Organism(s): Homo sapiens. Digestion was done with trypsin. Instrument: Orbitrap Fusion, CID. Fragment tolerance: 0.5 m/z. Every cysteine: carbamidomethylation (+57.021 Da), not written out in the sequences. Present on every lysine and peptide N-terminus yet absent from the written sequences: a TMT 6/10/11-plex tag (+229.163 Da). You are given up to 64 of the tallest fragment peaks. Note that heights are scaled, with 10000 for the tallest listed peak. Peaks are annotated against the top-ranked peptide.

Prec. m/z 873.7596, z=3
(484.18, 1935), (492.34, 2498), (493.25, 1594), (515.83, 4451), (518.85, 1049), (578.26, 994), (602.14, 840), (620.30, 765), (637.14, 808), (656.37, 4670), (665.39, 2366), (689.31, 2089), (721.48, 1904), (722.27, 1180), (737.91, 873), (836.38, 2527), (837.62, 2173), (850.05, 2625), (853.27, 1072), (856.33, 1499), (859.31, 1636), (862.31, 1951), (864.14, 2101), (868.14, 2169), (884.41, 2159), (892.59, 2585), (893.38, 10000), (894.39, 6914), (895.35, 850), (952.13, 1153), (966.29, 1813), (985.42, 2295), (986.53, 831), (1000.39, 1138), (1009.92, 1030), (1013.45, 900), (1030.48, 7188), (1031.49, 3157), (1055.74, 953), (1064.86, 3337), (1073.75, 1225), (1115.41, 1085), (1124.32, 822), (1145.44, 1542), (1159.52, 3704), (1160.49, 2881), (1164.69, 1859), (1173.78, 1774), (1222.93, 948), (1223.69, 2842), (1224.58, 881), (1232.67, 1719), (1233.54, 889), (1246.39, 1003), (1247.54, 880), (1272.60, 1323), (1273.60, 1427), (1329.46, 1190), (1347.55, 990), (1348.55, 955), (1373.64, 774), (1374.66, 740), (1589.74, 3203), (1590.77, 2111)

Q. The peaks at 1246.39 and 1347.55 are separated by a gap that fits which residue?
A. The step is 101.16; threonine (T) has residue mass 101.05 and matches it.

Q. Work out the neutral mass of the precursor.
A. The m/z less the proton mass (1.00728), all multiplied by 3, is 2618.257 Da.

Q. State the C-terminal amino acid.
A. Arginine (R).

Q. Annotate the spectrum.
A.
689.31	y6
836.38	y7 +F
893.38	y8 +G
1030.48	y9 +H
515.83	y9^2
1159.52	y10 +E
1272.60	y11 +L
1373.64	y12 +T
737.91	y13^2 +T
1064.86	y19^2
620.30	b4
884.41	b6 +TY
985.42	b7 +T
1145.44	b8 +C
1246.39	b9 +T
1347.55	b10 +T
1589.74	b12 +LE
864.14	b13^2 +H
892.59	b14^2 +G
1009.92	b16^2 +FS
1073.75	b17^2 +Q
1173.78	b19^2 +TV
1222.93	b20^2 +V
1013.45	y9-NH3
665.39	b10-H2O^2
1164.69	b19-H2O^2
492.34	b2 or y13^3
1000.39	y17^2 or b16-H2O^2
894.39	y8 13C
986.53	b7 13C
1031.49	y9 13C
1160.49	y10 13C
1247.54	b9 13C
1348.55	b10 13C
1374.66	y12 13C
1590.77	b12 13C

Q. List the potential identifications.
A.
  FDAGTYTCTTLEHGFSQTVVR (prob. 99%)

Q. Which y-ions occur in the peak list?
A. y6, y7, y8, y9, y10, y11, y12, y13 and y19.

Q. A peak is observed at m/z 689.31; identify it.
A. At m/z 689.31 the ion is y6, which denotes the last 6 residues (SQTVVR), charge 1+.